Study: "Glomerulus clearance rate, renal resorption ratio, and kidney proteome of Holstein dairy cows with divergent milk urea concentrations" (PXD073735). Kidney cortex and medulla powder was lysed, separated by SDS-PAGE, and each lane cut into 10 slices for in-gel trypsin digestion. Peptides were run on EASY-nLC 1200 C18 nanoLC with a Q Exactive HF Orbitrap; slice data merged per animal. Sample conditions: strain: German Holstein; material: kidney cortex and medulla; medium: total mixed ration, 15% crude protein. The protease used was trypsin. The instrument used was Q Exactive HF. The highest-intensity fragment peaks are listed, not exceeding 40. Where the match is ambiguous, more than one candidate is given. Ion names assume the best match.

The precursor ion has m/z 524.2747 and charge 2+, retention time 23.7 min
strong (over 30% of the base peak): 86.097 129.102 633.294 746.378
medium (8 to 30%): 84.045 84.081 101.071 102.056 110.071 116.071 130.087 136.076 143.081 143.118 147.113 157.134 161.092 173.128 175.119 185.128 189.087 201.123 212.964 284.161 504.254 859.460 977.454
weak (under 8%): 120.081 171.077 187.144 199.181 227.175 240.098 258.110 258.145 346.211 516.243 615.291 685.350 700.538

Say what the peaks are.
ion	m/z
y1	175.119
y4	504.254
y5	633.294
y6	746.378
y7	859.460
b2	189.087
b2-18	171.077
b3-18	284.161
a2	161.092
internal LL-28	199.181
internal LL	227.175
immonium E-18	84.045
immonium L/I	86.097
immonium Q	101.071
immonium E	102.056

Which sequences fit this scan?
* STLLENSQR, probability 99%

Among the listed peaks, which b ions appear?
b2.